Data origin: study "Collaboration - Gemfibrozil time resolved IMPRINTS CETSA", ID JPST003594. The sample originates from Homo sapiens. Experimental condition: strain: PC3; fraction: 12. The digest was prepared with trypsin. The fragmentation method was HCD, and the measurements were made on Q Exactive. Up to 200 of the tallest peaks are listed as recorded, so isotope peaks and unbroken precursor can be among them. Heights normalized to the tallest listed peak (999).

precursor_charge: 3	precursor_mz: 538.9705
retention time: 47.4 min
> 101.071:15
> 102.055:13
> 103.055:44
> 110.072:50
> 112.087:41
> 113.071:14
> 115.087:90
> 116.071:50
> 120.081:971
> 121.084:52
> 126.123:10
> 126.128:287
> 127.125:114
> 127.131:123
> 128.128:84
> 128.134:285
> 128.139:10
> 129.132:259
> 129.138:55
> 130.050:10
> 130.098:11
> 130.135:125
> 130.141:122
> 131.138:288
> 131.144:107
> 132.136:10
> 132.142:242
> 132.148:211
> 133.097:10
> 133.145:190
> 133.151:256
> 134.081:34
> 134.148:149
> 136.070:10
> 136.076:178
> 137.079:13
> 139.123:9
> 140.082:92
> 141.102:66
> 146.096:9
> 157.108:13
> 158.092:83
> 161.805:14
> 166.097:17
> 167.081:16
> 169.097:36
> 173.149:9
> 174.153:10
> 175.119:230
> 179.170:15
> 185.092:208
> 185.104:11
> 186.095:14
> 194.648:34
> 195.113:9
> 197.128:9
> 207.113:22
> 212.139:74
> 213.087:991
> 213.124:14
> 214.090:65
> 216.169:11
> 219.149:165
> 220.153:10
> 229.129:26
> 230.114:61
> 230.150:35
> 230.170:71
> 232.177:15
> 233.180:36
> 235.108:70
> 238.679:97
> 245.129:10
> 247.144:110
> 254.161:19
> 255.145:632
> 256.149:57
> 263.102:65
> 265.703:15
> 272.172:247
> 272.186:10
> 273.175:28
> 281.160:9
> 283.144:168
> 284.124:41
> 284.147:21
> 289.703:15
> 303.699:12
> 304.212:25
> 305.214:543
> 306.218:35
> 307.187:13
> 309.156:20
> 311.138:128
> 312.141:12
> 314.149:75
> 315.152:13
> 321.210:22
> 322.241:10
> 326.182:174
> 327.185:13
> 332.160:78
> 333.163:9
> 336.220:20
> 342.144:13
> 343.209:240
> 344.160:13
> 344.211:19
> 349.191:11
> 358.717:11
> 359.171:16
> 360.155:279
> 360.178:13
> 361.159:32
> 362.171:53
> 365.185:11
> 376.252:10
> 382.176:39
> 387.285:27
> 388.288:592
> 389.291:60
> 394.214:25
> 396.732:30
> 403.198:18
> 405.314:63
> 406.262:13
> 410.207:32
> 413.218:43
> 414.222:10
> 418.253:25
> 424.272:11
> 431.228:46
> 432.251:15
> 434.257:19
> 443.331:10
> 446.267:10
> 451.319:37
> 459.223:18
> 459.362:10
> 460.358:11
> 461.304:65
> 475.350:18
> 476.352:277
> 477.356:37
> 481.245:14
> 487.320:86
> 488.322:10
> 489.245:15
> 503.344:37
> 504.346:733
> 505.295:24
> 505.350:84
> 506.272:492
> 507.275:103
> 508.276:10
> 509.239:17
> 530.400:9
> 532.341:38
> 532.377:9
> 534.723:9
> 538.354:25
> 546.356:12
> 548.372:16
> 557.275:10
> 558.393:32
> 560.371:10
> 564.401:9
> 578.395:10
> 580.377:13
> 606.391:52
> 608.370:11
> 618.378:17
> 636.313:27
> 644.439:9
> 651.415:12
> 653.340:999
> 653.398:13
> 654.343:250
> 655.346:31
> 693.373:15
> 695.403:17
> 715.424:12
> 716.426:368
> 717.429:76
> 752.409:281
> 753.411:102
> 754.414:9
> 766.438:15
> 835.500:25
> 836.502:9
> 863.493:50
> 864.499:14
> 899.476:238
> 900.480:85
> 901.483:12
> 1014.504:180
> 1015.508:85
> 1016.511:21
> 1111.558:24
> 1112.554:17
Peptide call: K[+304.2071]APDFVFYAPR
Match confidence: more likely than not
Other possibilities: [+304.2071]-KAPDFVFYAPR (less likely)
The doubt is over which residue is modified.
Assignments (best match): 112.087 (imm(R-17)), 120.081 (imm(F)), 121.084 (imm(F) M+1), 126.123 (reporter ion), 126.128 (reporter ion), 127.125 (reporter ion), 127.131 (reporter ion), 128.128 (reporter ion), 128.134 (reporter ion), 128.139 (reporter ion), 129.132 (reporter ion), 129.138 (reporter ion), 130.135 (reporter ion), 130.141 (reporter ion), 131.138 (reporter ion), 131.144 (reporter ion), 132.136 (reporter ion), 132.142 (reporter ion), 132.148 (reporter ion), 133.145 (reporter ion), 133.151 (reporter ion), 134.148 (reporter ion), 136.076 (imm(Y)), 137.079 (imm(Y) M+1), 141.102 (AP-28 internal), 157.108 (y1-18), 158.092 (y1-17), 169.097 (AP internal), 175.119 (y1), 185.092 (PD-28 internal), 186.095 (PD-28 internal M+1), 207.113 (YA-28 internal), 213.087 (PD internal), 214.090 (PD internal M+1), 219.149 (FV-28 internal), 220.153 (FV-28 internal M+1), 235.108 (YA internal), 245.129 (y4-17^2), 247.144 (FV internal), 254.161 (y2-18), 255.145 (y2-17), 256.149 (y2-17 M+1), 263.102 (DF internal), 272.172 (y2), 273.175 (y2 M+1), 283.144 (FY-28 internal), 284.124 (APD internal), 284.147 (FY-28 internal M+1), 305.214 (tag ion), 306.218 (tag ion M+1), 311.138 (FY internal), 312.141 (FY internal M+1), 326.182 (y3-17), 327.185 (y3-17 M+1), 332.160 (YAP internal), 333.163 (YAP internal M+1), 343.209 (y3), 344.211 (y3 M+1), 358.717 (b4^2), 360.155 (PDF internal), 361.159 (PDF internal M+1), 362.171 (DFV internal), 382.176 (FYA internal), 394.214 (FVF internal), 405.314 (a1), 410.207 (VFY internal), 432.251 (b5^2), 459.223 (PDFV internal), 476.352 (a2), 477.356 (a2 M+1), 481.245 (VFYA internal), 487.320 (b2-17), 488.322 (b2-17 M+1), 489.245 (y4-17), 504.346 (b2), 505.350 (b2 M+1), 506.272 (y4), 507.275 (y4 M+1), 508.276 (y4 M+2), 509.239 (DFVF internal), 557.275 (FVFY internal), 636.313 (y5-17), 653.340 (y5), 654.343 (y5 M+1), 655.346 (y5 M+2), 716.426 (b4), 717.429 (b4 M+1), 752.409 (y6), 753.411 (y6 M+1), 754.414 (y6 M+2), 835.500 (a5), 836.502 (a5 M+1), 863.493 (b5), 864.499 (b5 M+1), 899.476 (y7), 900.480 (y7 M+1), 901.483 (y7 M+2), 1014.504 (y8), 1015.508 (y8 M+1), 1016.511 (y8 M+2), 1111.558 (y9), 1112.554 (y9 M+1)